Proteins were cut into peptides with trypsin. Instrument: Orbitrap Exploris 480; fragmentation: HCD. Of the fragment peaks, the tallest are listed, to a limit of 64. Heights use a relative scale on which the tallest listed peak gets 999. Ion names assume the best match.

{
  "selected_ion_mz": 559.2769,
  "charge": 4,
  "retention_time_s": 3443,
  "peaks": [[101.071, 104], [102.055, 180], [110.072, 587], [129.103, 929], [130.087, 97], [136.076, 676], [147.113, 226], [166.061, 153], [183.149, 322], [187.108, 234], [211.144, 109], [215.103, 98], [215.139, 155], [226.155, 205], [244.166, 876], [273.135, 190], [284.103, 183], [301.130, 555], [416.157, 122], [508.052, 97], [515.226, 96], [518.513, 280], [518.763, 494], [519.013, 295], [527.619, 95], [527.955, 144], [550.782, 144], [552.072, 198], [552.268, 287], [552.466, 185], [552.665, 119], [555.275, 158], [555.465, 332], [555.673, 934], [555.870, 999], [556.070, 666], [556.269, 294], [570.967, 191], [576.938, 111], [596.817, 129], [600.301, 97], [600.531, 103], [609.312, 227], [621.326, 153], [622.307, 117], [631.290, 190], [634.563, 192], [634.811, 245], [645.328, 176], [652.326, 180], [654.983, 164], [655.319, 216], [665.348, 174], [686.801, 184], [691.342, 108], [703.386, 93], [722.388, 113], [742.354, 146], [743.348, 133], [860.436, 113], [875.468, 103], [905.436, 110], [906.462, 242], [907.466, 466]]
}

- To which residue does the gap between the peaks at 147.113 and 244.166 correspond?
  That is a gap of 97.053, so it matches proline (P) (residue mass 97.053).

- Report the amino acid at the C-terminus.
  K (lysine).

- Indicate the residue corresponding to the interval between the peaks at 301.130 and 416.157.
  Taking the difference yields 115.027, in agreement with aspartate (D), residue mass 115.027.

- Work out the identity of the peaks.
  101.071: Imm-Q; 110.072: Imm-H; 129.103: y1-H2O; 130.087: y1-NH3; 136.076: Imm-Y; 147.113: y1; 226.155: y2-H2O; 244.166: y2; 273.135: a2; 301.130: b2; 416.157: b3; 515.226: b4; 518.513: y17++++; 518.763: y17++++ M+1; 519.013: y17++++ M+2; 576.938: b14+++; 596.817: y10++; 621.326: y5; 631.290: b15+++; 645.328: y16+++; 665.348: y11++; 686.801: b11++; 742.354: b6; 743.348: b12++; 860.436: y14++

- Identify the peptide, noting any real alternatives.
  YHDVLNYHSDQIKDYVPK, firm